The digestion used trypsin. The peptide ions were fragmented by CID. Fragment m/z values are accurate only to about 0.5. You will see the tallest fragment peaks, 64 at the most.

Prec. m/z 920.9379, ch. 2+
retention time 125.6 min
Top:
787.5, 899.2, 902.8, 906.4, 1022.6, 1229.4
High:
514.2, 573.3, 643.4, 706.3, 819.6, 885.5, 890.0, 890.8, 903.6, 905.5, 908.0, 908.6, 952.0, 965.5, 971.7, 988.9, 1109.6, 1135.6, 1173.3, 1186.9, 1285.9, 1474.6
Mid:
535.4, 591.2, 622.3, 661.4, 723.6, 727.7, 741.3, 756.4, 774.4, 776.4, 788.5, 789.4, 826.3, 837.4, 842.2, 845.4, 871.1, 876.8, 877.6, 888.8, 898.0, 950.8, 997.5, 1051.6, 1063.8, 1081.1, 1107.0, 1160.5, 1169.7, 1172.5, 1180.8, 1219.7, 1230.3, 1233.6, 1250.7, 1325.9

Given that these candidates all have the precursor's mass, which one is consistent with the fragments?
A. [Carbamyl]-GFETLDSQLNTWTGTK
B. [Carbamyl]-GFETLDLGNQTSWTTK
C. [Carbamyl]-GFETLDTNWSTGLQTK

(B)
Count of matched b and y ions: 5 for A, 13 for B and 6 for C.

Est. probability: 0.85
Ion assignments: y(4) 535.4, b(5)-H2O 573.3, b(5) 591.2, y(5) 622.3, b(6) 706.3, y(6) 723.6, b(7) 819.6, y(15)++ 871.1, y(8) 965.5, y(9) 1022.6, y(10) 1135.6, b(11) 1219.7, y(11) 1250.7